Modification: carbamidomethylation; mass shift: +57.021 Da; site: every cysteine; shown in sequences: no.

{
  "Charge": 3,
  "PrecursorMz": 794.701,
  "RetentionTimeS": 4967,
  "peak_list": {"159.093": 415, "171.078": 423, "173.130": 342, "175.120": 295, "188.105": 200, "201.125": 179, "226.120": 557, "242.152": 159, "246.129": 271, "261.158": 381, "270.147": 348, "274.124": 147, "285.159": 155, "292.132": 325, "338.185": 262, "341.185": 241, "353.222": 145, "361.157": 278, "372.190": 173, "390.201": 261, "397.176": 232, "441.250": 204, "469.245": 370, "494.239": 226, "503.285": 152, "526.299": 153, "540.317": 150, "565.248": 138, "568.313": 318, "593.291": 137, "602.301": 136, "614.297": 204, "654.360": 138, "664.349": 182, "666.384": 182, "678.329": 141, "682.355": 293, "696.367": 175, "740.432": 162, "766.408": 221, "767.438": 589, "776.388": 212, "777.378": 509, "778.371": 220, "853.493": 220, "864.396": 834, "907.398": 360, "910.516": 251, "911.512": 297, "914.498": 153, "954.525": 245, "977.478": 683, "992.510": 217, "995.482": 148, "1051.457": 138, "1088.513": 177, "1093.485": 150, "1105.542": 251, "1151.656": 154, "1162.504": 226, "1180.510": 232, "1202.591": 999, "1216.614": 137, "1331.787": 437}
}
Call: LNEHPSNN[Deamidated]WSPQLSYFEYR
Reliability: 70%
Other contenders: LNEHPSN[Deamidated]NWSPQLSYFEYR 25%
Measured neutral mass: 2381.081 Da
Ion assignments, assuming the first: 175.120 y1, 338.185 y2, 614.297 y4, 864.396 y6, 977.478 y7, 1105.542 y8, 1202.591 y9, 494.239 b4, 678.329 b6, 907.398 b8, 1093.485 b9, 1180.510 b10, 1088.513 y8-NH3, 593.291 y9-NH3^2, 1162.504 b10-H2O, 159.093 imm. W

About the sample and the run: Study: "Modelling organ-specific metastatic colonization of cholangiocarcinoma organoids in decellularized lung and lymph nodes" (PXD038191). The sample under study is from Homo sapiens. Sample details: material: decellularized lung tissue. Peptides were generated by digestion with trypsin. The spectra come from Orbitrap Fusion Lumos, and fragmentation was by HCD.